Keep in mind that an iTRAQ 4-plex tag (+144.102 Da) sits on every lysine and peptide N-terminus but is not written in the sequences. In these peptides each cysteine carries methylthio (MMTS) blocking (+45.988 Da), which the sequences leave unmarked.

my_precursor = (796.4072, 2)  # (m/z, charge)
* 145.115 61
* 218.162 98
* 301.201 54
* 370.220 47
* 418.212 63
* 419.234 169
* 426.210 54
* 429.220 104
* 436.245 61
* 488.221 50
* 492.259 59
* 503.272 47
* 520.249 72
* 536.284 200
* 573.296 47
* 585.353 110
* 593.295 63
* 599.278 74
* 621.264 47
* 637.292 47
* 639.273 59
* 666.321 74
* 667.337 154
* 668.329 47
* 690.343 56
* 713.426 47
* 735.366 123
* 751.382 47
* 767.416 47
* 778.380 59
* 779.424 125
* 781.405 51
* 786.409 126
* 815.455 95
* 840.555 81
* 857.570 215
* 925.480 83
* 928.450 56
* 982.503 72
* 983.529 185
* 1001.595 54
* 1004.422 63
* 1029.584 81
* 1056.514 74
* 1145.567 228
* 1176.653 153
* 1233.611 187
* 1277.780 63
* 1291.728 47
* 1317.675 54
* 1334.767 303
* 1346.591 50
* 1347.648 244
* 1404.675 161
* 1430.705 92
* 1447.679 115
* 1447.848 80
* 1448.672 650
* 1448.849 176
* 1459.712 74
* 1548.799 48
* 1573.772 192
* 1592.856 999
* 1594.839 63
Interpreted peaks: 536.284 -> y4 | 925.480 -> y7 +FLE | 982.503 -> y8 +G | 1145.567 -> y9 +Y | 1056.514 -> b8 | 418.212 -> y3-NH3 | 429.220 -> b3-H2O | 218.162 -> a1 | 419.234 -> a3
Rank 1: TNSYGFLETPYR [probable]
PTMs: only the fixed ones
Molecular formula: C70[13C]3H106N17[15N]O22
Calculated mass: 1590.7800 Da
Precursor error: +12.5 ppm
Intensity explained: 14%
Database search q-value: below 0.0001
From protein: DNA-directed RNA polymerase subunit beta (rpoB, B5ELX2)
Taxon: Acidithiobacillus ferrooxidans
Observed mass: 1590.800 Da

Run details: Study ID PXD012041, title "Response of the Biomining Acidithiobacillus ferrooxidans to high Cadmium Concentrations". Species: Acidithiobacillus ferrooxidans ATCC 53993. Sample details: strain: ATCC 53993; material: cells; itraq mix: control (114), adapted to 100 mM CdSO4 (115), 60 min shock in 75 mM CdSO4 (116). Protein cleavage by trypsin. Instrument: TripleTOF 5600.